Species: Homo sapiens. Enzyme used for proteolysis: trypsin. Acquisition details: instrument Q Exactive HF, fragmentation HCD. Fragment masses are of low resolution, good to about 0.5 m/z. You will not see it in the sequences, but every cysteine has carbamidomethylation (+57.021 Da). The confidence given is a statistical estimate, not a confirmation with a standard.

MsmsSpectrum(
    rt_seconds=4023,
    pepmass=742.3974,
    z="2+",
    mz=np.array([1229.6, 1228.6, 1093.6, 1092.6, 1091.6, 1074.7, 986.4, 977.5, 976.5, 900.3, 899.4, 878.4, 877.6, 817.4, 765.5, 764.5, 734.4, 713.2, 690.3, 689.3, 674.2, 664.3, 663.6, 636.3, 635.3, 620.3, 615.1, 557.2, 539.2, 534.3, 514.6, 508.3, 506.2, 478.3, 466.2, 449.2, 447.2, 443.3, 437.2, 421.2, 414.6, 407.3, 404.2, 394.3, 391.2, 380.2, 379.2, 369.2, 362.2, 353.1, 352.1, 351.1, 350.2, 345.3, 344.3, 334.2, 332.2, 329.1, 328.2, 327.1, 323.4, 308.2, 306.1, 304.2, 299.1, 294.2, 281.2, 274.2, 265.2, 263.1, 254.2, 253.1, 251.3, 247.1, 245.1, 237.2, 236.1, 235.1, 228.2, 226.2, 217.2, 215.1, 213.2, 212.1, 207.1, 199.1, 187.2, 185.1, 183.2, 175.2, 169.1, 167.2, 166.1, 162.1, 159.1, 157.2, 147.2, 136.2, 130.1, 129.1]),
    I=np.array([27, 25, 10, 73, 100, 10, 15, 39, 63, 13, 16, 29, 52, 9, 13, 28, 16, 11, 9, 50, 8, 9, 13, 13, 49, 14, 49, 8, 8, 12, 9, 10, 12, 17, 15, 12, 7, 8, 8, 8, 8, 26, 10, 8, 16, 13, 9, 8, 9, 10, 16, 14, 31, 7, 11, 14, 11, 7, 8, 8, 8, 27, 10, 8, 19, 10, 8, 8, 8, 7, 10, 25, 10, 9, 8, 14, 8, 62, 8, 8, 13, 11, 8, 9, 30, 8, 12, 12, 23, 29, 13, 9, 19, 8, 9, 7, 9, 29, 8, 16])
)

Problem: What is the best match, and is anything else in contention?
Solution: ASPHDVLETIFVR
Certainty: 99%

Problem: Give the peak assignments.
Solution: y1-H2O = 157.2, b2 = 159.1, y1 = 175.2, a3 = 228.2, y2 = 274.2, b6++ = 304.2, y3-NH3 = 404.2, y3 = 421.2, b5 = 508.3, y4 = 534.3, y10++ = 615.1, y5 = 635.3, y5 13C = 636.3, y11++ = 663.6, y6 = 764.5, y6 13C = 765.5, y7 = 877.6, y7 13C = 878.4, y8 = 976.5, y8 13C = 977.5, y9 = 1091.6, y9 13C = 1092.6, y10 = 1228.6

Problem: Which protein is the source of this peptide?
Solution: Autophagy-related protein 13 (ATG13, O75143), residues 360 to 372.

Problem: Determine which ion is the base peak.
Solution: m/z 1091.6 is identified as y9, representing the last 9 residues (DVLETIFVR), charge 1+.

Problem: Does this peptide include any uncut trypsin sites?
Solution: None were missed.

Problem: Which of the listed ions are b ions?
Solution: b2, b5 and b6.